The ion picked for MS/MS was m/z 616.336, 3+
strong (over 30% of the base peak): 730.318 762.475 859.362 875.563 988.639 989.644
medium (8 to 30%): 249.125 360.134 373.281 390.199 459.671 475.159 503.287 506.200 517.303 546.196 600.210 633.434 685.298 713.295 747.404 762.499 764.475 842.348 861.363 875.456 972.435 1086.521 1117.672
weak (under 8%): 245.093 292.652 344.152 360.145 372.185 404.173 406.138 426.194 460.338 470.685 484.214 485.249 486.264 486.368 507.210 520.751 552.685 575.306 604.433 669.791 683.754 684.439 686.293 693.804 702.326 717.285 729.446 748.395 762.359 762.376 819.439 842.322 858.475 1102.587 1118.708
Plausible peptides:
* AADC(+71.04)GQLEILEFLLLK (confidence 0.90)
PTMs: propionamide on C4
Elemental formula: C84H139N19O25S
Monoisotopic mass: 1845.9910 Da
Share of listed intensity explained: 59%
Bonds covered: 7 of 15
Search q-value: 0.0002
Precursor neutral mass: 1845.986 Da
Cleavage: one end was not made by the enzyme
Stretches of unproven order: A1-L7, L14-K16
Marked peaks: 360.134: int(C(+71.04)GQ) | 373.281: y(3) | 475.159: int(DC(+71.04)GQ) | 486.368: y(4) | 503.287: int(ILEF) | 600.210: b(6)-NH3 | 633.434: y(5) | 702.326: a(7) | 713.295: b(7)-NH3 | 730.318: b(7) | 762.475: y(6) | 842.322: b(8)-NH3 | 859.362: b(8) | 875.563: y(7) | 972.435: b(9) | 988.639: y(8) | 989.644: y(8) isotope | 1117.672: y(9)

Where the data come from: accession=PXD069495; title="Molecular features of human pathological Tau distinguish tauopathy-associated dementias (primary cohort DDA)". The sample was taken from Homo sapiens. The protease used was trypsin. Measured on timsTOF Pro.